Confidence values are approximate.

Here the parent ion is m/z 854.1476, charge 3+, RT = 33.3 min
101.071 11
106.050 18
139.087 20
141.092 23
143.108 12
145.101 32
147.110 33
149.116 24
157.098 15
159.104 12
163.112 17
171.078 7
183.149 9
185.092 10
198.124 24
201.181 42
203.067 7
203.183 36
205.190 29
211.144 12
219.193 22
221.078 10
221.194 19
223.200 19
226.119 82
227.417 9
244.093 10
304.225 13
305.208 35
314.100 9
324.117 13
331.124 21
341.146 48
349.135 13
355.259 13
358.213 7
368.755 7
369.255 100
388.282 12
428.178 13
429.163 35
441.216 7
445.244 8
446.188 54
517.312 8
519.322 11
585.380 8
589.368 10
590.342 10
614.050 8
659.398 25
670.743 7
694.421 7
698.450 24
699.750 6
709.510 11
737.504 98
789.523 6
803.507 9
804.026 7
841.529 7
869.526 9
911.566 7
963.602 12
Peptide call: [iTRAQ8plex]-K[iTRAQ8plex]PEK[iTRAQ8plex]PLFSSTSPQDS (prob. 99%)
Molecular formula: C93[13C]21H186N27[15N]3O35; Monoisotopic mass: 2559.4312 Da; Cleavages seen: 7 of 14; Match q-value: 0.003; Peptide ends: one end was not made by the enzyme; Stretches of unproven order: P2-E3, P5-S11
Peak identities: 101.071 imm Q; 106.050 y1; 203.067 y2-18; 221.078 y2; 331.124 y3-18; 341.146 internal PQD; 349.135 y3; 358.213 internal PLF; 369.255 b1^2; 428.178 y4-18; 429.163 y4-17; 445.244 internal PLFS; 446.188 y4; 659.398 internal PEK[iTRAQ8plex]; 698.450 b4^2; 709.510 a1; 737.504 b1; 911.566 b8-18^2; 963.602 b3

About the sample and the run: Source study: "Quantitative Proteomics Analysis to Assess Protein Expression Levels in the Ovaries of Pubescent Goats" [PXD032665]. Sample organism: Capra hircus. The sample: strain: Anhui white goat; material: ovary; itraq mix: prepubertal and pubertal ovaries. Proteolytic enzyme: trypsin. For these measurements the instrument was Q Exactive HF.